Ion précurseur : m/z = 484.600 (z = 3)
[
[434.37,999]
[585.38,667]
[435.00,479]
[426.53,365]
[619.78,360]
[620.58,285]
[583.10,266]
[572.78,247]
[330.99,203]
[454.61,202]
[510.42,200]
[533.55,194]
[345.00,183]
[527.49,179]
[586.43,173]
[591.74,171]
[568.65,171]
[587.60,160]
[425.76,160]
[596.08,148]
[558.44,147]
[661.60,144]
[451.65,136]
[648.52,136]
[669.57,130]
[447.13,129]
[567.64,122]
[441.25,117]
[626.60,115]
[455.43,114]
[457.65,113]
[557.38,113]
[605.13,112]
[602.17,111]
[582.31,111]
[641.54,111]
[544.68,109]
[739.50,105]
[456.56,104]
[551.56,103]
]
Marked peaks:
* 434.37 = y7++
* 591.74 = y10++ +EGE
* 585.38 = b5
* 739.50 = b7 +PG
* 426.53 = b11+++
* 527.49 = y4 or y9++
* 586.43 = b5 13C
Call: LREGEPGWVRPR
Reliability: very high, 99%
PTMs: none | Formula: C64H102N22O17 | Calculated mass: 1450.7793 Da | Explained intensity: 32% | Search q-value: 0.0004

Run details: organism=Bos taurus. Conditions of this sample: material: follicular fluid extracellular vesicles; setting: small antral follicles 3-6 mm; extract: SDS-PAGE 10 bands, in-gel trypsin digest. Digestion of the proteins employed trypsin. Acquired on LTQ Orbitrap Velos. Fragment m/z values are accurate only to about 0.5.